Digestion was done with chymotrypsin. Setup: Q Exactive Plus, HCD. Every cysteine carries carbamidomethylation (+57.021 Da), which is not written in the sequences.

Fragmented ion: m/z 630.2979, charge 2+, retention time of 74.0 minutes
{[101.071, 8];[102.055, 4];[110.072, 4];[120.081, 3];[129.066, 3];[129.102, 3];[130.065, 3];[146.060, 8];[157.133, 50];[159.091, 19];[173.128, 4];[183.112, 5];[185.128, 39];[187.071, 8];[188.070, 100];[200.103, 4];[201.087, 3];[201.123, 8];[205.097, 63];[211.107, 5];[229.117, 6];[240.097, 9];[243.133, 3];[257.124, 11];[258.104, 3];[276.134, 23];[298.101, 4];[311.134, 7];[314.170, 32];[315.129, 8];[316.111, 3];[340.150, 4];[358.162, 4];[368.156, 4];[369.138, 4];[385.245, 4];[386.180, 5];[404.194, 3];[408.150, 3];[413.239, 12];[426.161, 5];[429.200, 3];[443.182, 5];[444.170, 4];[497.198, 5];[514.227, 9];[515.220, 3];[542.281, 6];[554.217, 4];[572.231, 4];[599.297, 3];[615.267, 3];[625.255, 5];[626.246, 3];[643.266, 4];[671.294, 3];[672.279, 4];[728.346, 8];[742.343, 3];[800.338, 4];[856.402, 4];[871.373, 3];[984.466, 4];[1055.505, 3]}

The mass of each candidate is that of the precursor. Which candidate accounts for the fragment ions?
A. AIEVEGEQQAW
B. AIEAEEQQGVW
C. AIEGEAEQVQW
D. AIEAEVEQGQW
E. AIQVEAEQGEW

Result: A, AIEVEGEQQAW. Ion types: b and y; matched: 12 for A, 4 for B, 4 for C, 4 for D and 3 for E.

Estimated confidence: firm
Fragment matches: 101.071 -> imm(Q), 102.055 -> imm(E), 157.133 -> a(2), 159.091 -> imm(W), 185.128 -> b(2), 187.071 -> EG internal, 200.103 -> QA internal, 201.123 -> EV-CO internal, 205.097 -> y(1), 211.107 -> EV-H2O internal, 229.117 -> EV internal, 243.133 -> IE internal, 257.124 -> QQ internal, 276.134 -> y(2), 298.101 -> EGE-H2O internal, 314.170 -> b(3), 315.129 -> GEQ internal, 316.111 -> EGE internal, 340.150 -> EVE-H2O internal, 358.162 -> EVE internal, 385.245 -> a(4), 386.180 -> y(3)-H2O, 404.194 -> y(3), 413.239 -> b(4), 444.170 -> EGEQ internal, 515.220 -> y(4)-NH3, 542.281 -> b(5), 599.297 -> b(6), 728.346 -> b(7), 856.402 -> b(8), 984.466 -> b(9), 1055.505 -> b(10)